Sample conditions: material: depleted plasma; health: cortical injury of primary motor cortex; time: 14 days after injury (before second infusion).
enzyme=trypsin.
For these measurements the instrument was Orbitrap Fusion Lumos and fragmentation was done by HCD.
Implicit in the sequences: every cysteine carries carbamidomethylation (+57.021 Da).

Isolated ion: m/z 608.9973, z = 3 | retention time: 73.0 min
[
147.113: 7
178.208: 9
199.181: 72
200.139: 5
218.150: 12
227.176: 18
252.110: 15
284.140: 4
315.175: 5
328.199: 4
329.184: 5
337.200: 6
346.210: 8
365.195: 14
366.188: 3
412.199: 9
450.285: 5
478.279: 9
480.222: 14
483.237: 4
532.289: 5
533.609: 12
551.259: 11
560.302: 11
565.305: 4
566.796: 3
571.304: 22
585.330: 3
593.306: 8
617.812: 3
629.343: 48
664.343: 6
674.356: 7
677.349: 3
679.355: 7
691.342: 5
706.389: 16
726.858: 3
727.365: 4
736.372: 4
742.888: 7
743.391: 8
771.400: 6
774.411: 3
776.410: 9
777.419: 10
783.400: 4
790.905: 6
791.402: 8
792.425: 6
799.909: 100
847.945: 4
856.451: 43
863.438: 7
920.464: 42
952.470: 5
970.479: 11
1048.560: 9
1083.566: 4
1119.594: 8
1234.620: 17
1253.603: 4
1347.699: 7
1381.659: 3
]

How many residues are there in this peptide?
A total of 17 residues.

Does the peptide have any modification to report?
None.

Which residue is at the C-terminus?
It is lysine (K).

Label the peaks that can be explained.
- 147.113: y1 +K
- 218.150: y2 +A
- 346.210: y3 +Q
- 532.289: y4 +W
- 629.343: y5 +P
- 315.175: y5^2
- 776.410: y6 +F
- 863.438: y7 +S
- 920.464: y8 +G
- 1048.560: y9 +K
- 1119.594: y10 +A
- 560.302: y10^2
- 1234.620: y11 +D
- 617.812: y11^2
- 1347.699: y12 +L
- 674.356: y12^2
- 742.888: y13^2 +H
- 771.400: y14^2 +G
- 799.909: y15^2 +G
- 533.609: y15^3
- 856.451: y16^2 +L
- 571.304: y16^3
- 227.176: b2 +IL
- 478.279: b5 +GGH
- 706.389: b7 +LD
- 777.419: b8 +A
- 200.139: y2-18
- 328.199: y3-18
- 329.184: y3-17
- 790.905: y15-18^2
- 791.402: y15-17^2
- 847.945: y16-17^2
- 199.181: a2
- 450.285: a5
- 252.110: int(GGH)
- 284.140: int(PW)
- 365.195: int(LGGH)
- 412.199: int(PWQ)
- 483.237: int(PWQA)
- 743.391: y13^2 iso1

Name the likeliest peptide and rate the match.
ILGGHLDAKGSFPWQAK - 99%